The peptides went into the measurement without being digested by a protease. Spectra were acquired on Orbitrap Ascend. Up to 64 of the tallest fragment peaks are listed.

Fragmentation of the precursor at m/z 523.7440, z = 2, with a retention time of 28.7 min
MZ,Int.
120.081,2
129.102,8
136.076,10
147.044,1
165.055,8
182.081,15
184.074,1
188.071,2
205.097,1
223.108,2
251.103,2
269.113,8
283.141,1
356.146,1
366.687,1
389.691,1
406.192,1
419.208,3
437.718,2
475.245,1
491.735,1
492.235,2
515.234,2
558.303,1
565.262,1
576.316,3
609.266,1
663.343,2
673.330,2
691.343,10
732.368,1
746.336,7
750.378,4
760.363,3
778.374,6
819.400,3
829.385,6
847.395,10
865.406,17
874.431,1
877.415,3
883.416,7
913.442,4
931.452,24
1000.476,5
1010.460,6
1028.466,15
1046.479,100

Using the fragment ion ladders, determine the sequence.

Charge 2+ and m/z 523.7440 put the neutral mass of the precursor at 1045.473 Da.

The y ladder begins at 19.018 (water plus a proton) and is read from the C-terminus:
y1 182.081: +163.063 = Y
y2 269.113: +87.032 = S
y3 356.146: +87.033 = S
y? 746.336: +390.190 = an open gap
y? 874.431: +128.095 = K
y? 931.452: +57.021 = G
What is left from the last y ion to MH+: 115.03 = D

b series, read from the N-terminus, starting from a proton (1.007):
b? 576.316: +575.309 = an open gap
b? 691.343: +115.027 = D
b? 778.374: +87.031 = S
b? 865.406: +87.032 = S
Spacing between the final b ion and MH+ minus water: 163.06 = Y

Given the precursor mass, the b ion at 576.316 and the y ion at 746.336 break bonds that are 275.16 apart: a gap that may be F + K (this step gives no order)

So far the sequence reads DGK(275.16 Da)DSSY, with masses in place of the unread parts.

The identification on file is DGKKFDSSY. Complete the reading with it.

- KF: calculated 275.163, observed 275.16
Total: 1045.472 Da calculated, 1045.473 Da from the precursor.

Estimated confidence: firm, 99%
Ion assignments: {"immonium F": 120.081, "immonium Y": 136.076, "y1": 182.081, "y2-H2O": 251.103, "y2": 269.113, "b3-H2O": 283.141, "y3": 356.146, "b7++": 389.691, "y7++": 437.718, "prec-NH3++": 515.234, "b5-H2O": 558.303, "b5": 576.316, "a6": 663.343, "b6-H2O": 673.330, "b6": 691.343, "y6": 746.336, "a7": 750.378, "b7-H2O": 760.363, "b7": 778.374, "b8-H2O": 847.395, "b8": 865.406, "y7": 874.431, "y8-H2O": 913.442, "y8": 931.452, "prec": 1046.479}